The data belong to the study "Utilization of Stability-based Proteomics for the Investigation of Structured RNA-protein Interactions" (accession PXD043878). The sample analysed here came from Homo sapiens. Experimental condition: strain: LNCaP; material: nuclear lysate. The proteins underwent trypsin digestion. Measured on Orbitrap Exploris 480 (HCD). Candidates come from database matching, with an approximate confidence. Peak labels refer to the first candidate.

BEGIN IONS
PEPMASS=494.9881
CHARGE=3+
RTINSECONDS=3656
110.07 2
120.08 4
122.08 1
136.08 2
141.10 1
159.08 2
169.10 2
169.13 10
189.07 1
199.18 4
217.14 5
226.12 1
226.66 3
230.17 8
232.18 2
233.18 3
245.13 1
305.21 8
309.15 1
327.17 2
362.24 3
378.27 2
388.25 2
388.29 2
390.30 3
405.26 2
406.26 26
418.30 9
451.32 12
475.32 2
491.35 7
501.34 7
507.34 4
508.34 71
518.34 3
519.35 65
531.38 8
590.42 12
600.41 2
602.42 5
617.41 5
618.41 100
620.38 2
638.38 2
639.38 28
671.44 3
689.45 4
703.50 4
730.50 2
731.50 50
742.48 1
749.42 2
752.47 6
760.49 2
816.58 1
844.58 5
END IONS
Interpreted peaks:
451.32,y1 +K(+304.21)
508.34,y2 +G
639.38,y3 +M
752.47,y4 +L
406.26,b1 +(+304.21)-T
519.35,b2 +L
618.41,b3 +V
731.50,b4 +L
844.58,b5 +L
501.34,b2-H2O
600.41,b3-H2O
378.27,a1
491.35,a2
590.42,a3
703.50,a4
816.58,a5
189.07,internal MG
217.14,internal LM-CO
245.13,internal LM
305.21,intact tag
Top hit: (+304.21)-TLVLLMGK(+304.21)
Estimated confidence: 0.99
Formula: C56[13C]14H125N11[15N]4O16S | Share of listed intensity explained: 79% | Backbone bonds with an ion: 7 of 7 | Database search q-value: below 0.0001 | Observed mass: 1481.942 Da | Order not fixed by the main ion series: none